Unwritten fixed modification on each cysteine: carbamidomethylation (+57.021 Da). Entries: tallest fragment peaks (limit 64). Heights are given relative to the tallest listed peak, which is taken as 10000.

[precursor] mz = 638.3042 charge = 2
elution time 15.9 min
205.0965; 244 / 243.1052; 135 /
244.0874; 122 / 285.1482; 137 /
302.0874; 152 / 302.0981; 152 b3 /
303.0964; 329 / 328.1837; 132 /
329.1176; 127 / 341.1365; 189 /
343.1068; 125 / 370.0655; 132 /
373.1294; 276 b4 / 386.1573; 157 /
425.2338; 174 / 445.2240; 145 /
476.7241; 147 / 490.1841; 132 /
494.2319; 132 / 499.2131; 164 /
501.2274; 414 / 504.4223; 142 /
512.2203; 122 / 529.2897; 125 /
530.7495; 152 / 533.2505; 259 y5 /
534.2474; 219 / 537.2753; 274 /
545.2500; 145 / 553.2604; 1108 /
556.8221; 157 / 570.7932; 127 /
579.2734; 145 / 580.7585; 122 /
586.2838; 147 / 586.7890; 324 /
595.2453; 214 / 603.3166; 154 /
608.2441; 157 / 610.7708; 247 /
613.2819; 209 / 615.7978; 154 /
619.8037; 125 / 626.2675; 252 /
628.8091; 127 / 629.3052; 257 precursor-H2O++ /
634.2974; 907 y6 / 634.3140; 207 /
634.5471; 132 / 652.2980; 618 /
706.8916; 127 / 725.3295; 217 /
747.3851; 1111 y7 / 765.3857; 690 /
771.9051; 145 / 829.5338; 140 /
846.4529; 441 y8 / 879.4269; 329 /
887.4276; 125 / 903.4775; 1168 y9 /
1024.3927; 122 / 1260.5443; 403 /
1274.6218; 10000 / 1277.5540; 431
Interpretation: GEDAGVLTEEGAK - firm
Modifications: none
Formula: C52H86N14O23
Theoretical neutral mass: 1274.5990 Da
Intensity explained: 17%
Bonds covered: 6 of 12
Peptide ends: one end was not made by the enzyme
Stretches of unproven order: G1-D3, E9-K13

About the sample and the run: Proteins were cut into peptides with trypsin.